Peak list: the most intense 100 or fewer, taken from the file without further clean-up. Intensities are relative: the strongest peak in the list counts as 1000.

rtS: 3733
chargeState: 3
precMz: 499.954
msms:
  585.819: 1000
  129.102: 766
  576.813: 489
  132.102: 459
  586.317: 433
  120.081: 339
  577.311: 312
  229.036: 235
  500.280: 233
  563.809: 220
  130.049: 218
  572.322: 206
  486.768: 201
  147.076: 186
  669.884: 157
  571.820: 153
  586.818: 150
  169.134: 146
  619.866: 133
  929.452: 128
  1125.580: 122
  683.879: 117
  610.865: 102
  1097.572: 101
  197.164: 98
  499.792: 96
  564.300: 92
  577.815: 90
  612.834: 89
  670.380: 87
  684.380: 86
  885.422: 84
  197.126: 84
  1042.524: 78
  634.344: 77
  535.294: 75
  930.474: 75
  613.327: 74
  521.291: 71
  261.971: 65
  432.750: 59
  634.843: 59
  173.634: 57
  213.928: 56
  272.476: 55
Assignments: 132.102 y1 +I; 571.820 y10++; 486.768 b9++; 535.294 b10++ +P; 585.819 b11++ +T; 634.344 b12++ +P; 683.879 b13++ +V; 576.813 b11-H2O++; 572.322 y10++ isotope; 577.311 b11-H2O++ isotope; 577.815 b11-H2O++ 2nd isotope; 586.317 b11++ isotope; 586.818 b11++ 2nd isotope; 634.843 b12++ isotope; 684.380 b13++ isotope
Candidate: KIGGVTERMPTPVI (90%)
Modifications: none | Calculated mass: 1496.8385 Da | Intensity explained: 48% | Bond coverage: 6 of 13 | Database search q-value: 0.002 | Source protein: Fumarate hydratase, mitochondrial (FH, P07954) | Species: Homo sapiens | Observed mass: 1496.840 Da | Order not shown by the fragments: K1-G4, V5-M9

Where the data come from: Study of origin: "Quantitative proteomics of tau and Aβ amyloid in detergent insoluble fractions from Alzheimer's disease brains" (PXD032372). Sample origin: Homo sapiens. Conditions of this sample: material: frontal cortex; clinical group: Alzheimer's disease. Cleavage enzyme: Lys-N. The measurements used Orbitrap Eclipse as the mass spectrometer and HCD for fragmentation.